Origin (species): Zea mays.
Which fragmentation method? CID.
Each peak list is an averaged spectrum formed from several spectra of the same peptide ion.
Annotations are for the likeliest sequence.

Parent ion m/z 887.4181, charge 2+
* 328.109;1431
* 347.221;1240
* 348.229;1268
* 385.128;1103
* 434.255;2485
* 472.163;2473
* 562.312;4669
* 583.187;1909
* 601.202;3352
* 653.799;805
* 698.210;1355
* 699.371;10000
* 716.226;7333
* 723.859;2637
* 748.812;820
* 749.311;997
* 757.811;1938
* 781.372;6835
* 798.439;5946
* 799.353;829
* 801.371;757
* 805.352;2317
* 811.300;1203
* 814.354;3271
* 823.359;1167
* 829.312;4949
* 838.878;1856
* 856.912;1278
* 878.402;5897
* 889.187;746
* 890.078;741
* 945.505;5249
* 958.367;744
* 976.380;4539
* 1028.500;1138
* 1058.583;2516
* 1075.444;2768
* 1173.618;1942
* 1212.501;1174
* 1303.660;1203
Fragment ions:
- y3, 347.221
- y4, 434.255
- y5, 562.312
- y6, 699.371
- y7, 798.439
- y8, 945.505
- y9, 1058.583
- y10, 1173.618
- y13++, 723.859
- y14++, 781.372
- y15++, 838.878
- b3, 328.109
- b4, 385.128
- b5, 472.163
- b6, 601.202
- b7, 716.226
- b8, 829.312
- b9, 976.380
- b10, 1075.444
- b11, 1212.501
- b14++, 757.811
- b15++, 814.354
- b6-H2O, 583.187
- b7-H2O, 698.210
- b8-H2O, 811.300
- b9-H2O, 958.367
- b14-H2O++, 748.812
- b14-NH3++, 749.311
- b15-H2O++, 805.352
- p-H2O++, 878.402
Best candidate: PDDGSEDLFVHQSSIK
ID confidence: confident
Modified residues: none; Elemental formula: C76H116N20O29; Order taken from the database: none